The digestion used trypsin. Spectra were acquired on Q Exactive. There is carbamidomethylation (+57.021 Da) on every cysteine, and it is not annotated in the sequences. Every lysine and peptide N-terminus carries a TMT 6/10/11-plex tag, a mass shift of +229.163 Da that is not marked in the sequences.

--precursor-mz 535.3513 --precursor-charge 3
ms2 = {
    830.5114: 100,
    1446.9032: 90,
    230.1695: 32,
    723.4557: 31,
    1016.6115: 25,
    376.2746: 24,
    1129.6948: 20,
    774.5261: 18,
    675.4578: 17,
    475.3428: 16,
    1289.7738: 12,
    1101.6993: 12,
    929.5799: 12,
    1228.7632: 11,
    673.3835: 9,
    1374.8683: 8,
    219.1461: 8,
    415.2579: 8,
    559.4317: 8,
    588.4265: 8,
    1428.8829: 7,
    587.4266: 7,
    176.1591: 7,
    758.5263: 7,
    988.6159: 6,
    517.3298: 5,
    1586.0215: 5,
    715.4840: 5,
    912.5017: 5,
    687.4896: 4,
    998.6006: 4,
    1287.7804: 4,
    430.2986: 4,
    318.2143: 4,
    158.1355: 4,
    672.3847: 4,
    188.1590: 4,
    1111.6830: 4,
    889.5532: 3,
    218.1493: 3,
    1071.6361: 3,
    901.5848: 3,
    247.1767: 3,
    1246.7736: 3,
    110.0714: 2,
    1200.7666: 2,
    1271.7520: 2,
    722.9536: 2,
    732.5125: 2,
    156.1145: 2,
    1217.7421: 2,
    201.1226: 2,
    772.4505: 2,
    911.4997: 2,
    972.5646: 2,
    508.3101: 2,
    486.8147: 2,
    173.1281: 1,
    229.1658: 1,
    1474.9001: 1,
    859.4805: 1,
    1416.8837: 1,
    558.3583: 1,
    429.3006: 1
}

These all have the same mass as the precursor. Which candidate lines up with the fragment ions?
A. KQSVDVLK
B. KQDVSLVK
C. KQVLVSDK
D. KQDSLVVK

B.

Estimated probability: 99%
Assignments: 173.1281 = internal SL-CO, 201.1226 = internal SL, 230.1695 = intact tag, 376.2746 = y1, 475.3428 = y2, 559.4317 = a1, 587.4266 = b1, 588.4265 = y3, 675.4578 = y4, 687.4896 = a2, 715.4840 = b2, 774.5261 = y5, 830.5114 = b3, 889.5532 = y6, 901.5848 = a4, 929.5799 = b4, 988.6159 = a5, 998.6006 = b5-H2O, 1016.6115 = b5, 1101.6993 = a6, 1111.6830 = b6-H2O, 1129.6948 = b6, 1200.7666 = a7, 1228.7632 = b7